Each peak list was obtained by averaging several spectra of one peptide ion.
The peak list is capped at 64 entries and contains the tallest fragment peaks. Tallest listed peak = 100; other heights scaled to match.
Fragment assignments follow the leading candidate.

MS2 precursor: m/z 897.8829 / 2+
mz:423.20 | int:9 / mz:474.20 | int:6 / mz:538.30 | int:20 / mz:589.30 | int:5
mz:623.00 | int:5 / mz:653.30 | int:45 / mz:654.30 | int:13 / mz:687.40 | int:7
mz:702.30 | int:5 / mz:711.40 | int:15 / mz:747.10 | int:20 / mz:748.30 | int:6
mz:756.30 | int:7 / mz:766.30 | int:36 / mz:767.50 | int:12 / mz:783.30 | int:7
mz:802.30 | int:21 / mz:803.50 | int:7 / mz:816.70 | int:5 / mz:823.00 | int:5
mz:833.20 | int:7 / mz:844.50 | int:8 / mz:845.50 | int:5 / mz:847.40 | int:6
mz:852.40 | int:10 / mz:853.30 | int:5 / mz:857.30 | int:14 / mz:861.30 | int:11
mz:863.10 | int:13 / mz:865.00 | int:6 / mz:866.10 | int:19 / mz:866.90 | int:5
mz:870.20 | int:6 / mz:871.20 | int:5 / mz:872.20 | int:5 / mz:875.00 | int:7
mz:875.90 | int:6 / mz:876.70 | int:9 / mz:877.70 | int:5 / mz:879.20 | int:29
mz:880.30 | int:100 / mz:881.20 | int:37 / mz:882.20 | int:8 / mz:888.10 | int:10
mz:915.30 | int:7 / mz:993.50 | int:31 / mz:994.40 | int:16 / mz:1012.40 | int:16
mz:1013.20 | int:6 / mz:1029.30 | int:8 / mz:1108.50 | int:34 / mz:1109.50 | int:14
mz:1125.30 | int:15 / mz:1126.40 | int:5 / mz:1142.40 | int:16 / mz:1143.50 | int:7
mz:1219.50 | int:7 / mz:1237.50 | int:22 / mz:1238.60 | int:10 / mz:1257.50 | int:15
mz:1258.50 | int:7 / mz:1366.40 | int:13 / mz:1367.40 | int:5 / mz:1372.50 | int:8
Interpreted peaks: 423.20 -> y3+, 538.30 -> y4+, 653.30 -> y5+, 766.30 -> y6+, 880.30 -> y7+, 993.50 -> y8+, 1108.50 -> y9+, 1237.50 -> y10+, 1366.40 -> y11+, 687.40 -> b6+, 802.30 -> b7+, 915.30 -> b8+, 1029.30 -> b9+, 1142.40 -> b10+, 1257.50 -> b11+, 1372.50 -> b12+, 1219.50 -> y10-H2O+, 1012.40 -> b9-NH3+, 654.30 -> y5+ isotope, 881.20 -> y7+ isotope, 994.40 -> y8+ isotope, 1109.50 -> y9+ isotope, 1143.50 -> b10+ isotope, 1238.60 -> y10+ isotope, 1258.50 -> b11+ isotope, 1367.40 -> y11+ isotope
Leading candidate: LGEEEEDLNLDDM[Oxidation]EK
ID confidence: 99%
Elemental formula: C72H115N17O34S; Theoretical neutral mass: 1793.7513 Da; Share of listed intensity explained: 61%; Source protein: Nephrin (Nphs1, Q9R044); Species: Rattus norvegicus; Order not fixed by the main ion series: L1-E4, M13-K15

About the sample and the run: The origin of the sample is Rattus norvegicus. For these spectra the fragmentation method was CID. Expect fragment mass errors of up to 0.5 m/z.